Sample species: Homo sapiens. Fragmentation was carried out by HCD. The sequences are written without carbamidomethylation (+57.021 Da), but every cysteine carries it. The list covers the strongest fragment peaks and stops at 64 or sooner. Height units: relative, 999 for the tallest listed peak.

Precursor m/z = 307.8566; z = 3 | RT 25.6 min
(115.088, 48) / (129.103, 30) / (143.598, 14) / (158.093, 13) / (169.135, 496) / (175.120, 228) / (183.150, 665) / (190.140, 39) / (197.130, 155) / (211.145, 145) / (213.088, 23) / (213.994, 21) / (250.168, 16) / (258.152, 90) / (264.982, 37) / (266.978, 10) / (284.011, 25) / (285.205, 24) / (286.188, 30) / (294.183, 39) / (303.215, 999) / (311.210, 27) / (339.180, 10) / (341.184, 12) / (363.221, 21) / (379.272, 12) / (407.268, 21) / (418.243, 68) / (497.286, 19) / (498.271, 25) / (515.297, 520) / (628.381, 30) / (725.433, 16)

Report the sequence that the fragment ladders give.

With a charge of 3+, the precursor at m/z 307.8566 amounts to 920.548 Da as a neutral molecule.

We read the y series from the C-terminus, starting from water plus a proton (19.018):
y1 175.120: +156.102 = R
y2 303.215: +128.095 = K
y3 418.243: +115.028 = D
y4 515.297: +97.054 = P
y5 628.381: +113.084 = L/I
y6 725.433: +97.052 = P
Gap from the last y ion to MH+: 196.12 = perhaps P + V (order unknown)

b series, read from the N-terminus, starting from a proton (1.007):
b2 197.130: +196.123 = perhaps P + V (order unknown)
b3 294.183: +97.053 = P
b4 407.268: +113.085 = L/I

Result: {196.123}PLPDKR, incomplete where a mass is shown. Mass does not tell L from I, so L stands for either.

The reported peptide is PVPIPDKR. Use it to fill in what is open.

196.123 = PV (calculated 196.121)
The whole peptide comes to 920.544 Da, against 920.548 measured.

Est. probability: 99%
Interpreted peaks: 175.120 y1 +R | 303.215 y2 +K | 418.243 y3 +D | 515.297 y4 +P | 258.152 y4^2+ | 628.381 y5 +I | 725.433 y6 +P | 363.221 y6^2+ | 197.130 b2 +PV | 294.183 b3 +P | 407.268 b4 +I | 158.093 y1-NH3 | 285.205 y2-H2O | 286.188 y2-NH3 | 143.598 y2-NH3^2+ | 497.286 y4-H2O | 498.271 y4-NH3 | 169.135 a2 | 379.272 a4 | 183.150 internal-PI-CO | 211.145 internal-PI | 213.088 internal-PD | 341.184 internal-PDK